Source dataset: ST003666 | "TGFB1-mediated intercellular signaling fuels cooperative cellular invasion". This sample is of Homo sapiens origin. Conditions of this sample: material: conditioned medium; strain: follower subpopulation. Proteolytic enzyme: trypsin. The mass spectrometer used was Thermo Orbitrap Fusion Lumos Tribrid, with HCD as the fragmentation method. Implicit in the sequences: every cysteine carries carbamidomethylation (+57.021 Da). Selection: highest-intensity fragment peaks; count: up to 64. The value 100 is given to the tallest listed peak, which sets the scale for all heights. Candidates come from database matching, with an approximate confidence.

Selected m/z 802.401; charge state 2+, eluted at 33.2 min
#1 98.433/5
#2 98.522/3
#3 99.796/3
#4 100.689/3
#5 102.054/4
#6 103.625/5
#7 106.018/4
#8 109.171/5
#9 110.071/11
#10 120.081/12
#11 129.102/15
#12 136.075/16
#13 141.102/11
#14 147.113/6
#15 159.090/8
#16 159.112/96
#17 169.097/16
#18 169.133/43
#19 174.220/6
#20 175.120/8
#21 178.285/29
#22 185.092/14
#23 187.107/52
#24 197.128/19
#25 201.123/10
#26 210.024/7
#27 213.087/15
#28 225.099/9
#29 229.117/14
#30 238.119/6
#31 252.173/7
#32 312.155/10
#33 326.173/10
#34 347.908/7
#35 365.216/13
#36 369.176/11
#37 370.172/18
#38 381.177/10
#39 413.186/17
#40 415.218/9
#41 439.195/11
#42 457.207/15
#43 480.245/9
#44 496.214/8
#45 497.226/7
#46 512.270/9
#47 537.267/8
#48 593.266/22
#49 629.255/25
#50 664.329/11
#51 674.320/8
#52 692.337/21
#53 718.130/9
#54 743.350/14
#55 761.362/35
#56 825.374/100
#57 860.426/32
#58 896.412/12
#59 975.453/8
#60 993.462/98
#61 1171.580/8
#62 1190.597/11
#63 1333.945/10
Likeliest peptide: SVIDPVPAPVGDSHVD
Estimated probability: 99%
Alternatives: n/a
Mods: none; Molecular formula: C70H110N18O25; Calculated mass: 1602.7890 Da; Explained intensity: 67%; Protein match: Serine/threonine-protein kinase PAK 2 (PAK2, Q13177); Position in protein: 197-212; Species: Homo sapiens; Precursor neutral mass: 1602.787 Da; Cleavage: one end was not made by the enzyme; Stretches of unproven order: S1-V2, I3-D4, P9-V10, G11-D12, H14-D16
Peak identities:
- Imm-H, 110.071
- a2, 159.112
- b2-H2O, 169.097
- internal PV-CO, 169.133
- internal DP-CO, 185.092
- b2, 187.107
- internal PV, 197.128
- internal ID-CO, 201.123
- internal DP, 213.087
- internal SH, 225.099
- internal ID, 229.117
- internal DPV, 312.155
- internal IDP, 326.173
- internal PVPA, 365.216
- internal PVGD, 369.176
- y3, 370.172
- y8^2, 413.186
- b4, 415.218
- y4-H2O, 439.195
- y4, 457.207
- y10^2, 497.226
- b5, 512.270
- internal PAPVGD, 537.267
- internal PVGDSH, 593.266
- y6, 629.255
- y8, 825.374
- y9, 896.412
- y10-H2O, 975.453
- y10, 993.462
- y12-H2O, 1171.580